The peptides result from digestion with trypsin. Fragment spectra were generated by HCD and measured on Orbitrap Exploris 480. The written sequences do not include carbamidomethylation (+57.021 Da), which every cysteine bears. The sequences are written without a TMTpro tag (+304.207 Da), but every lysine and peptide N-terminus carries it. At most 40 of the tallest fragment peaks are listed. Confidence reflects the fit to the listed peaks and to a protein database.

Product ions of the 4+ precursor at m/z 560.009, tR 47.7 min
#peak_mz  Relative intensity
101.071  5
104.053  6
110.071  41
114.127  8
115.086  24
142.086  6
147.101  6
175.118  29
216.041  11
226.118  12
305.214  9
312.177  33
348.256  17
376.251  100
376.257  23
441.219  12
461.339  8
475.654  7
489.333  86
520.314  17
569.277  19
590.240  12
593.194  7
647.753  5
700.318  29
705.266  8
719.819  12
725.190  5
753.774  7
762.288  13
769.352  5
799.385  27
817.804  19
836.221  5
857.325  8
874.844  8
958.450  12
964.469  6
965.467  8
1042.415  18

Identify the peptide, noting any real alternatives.
1. ALPQNDDHY[Phospho]VMQEHR [0.99]

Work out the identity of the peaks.
376.25 = b1; 489.33 = b2; 110.07 = imm(H); 312.18 = y2; 700.32 = y5; 175.12 = y1; 799.39 = y6; 817.80 = y12-NH3²⁺; 569.28 = y4; 1042.42 = y7; 348.26 = a1; 762.29 = y11²⁺; 441.22 = y3; 590.24 = y8²⁺; 226.12 = internal PQ; 719.82 = b9²⁺; 216.04 = imm(Y(ph)); 305.21 = cleaved tag; 705.27 = y10²⁺; 874.84 = y13²⁺; 461.34 = a2; 753.77 = y11-NH3²⁺; 104.05 = imm(M); 101.07 = imm(Q); 647.75 = y9²⁺; 769.35 = b10²⁺

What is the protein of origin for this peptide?
Activated CDC42 kinase 1 (TNK2, Q07912), residues 276 to 290.

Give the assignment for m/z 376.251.
The identity of the m/z 376.251 peak is b1: the first residue (A), charge 1+.

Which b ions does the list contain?
b1, b2, b9 and b10.

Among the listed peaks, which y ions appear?
y1, y2, y3, y4, y5, y6, y7, y8, y9, y10, y11 and y13.